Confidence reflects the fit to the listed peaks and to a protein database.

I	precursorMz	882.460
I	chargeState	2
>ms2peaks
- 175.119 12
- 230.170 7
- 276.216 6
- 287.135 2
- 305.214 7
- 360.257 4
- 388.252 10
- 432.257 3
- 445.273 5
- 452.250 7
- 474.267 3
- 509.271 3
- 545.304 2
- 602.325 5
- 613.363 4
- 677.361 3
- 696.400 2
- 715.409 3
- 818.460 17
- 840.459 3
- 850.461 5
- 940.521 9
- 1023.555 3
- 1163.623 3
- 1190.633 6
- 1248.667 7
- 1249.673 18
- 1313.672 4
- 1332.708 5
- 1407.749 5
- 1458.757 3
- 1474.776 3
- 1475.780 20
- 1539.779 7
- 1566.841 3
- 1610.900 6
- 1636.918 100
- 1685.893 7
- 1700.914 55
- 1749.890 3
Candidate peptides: {"[TMTpro]-M[Oxidation]GPAM[Oxidation]GPALGAGIER": "strong"}
Modified residues: a TMTpro tag on the N-terminus, oxidation on M1 and oxidation on M5 | Molecular formula: C68[13C]7H127N19[15N]2O23S2 | Monoisotopic mass: 1762.9031 Da | Intensity explained: 21% | Bond coverage: 9 of 14 | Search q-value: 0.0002 | Protein match: Heterogeneous nuclear ribonucleoprotein M (Hnrnpm, Q9D0E1)
Fragment ions: y1 at 175.119 | y4 at 474.267 | y5 at 545.304 | y6 at 602.325 | y7 at 715.409 | y10 at 940.521 | b1 at 452.250 | b2 at 509.271 | b4 at 677.361 | y2-17 at 287.135 | y11-64 at 1023.555 | y14-64 at 1248.667 | b2-64 at 445.273 | b4-64 at 613.363 | prec-64^2+ at 850.461 | tag ion at 305.214

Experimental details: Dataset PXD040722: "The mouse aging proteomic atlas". Species: Mus musculus. Recorded for this sample: strain: C57BL/6J; genotype: wild type; mixed in run: ages 6, 15, 24 and 30 months. Cleaved with trypsin. The mass spectrometer used for acquisition was Orbitrap Fusion Lumos.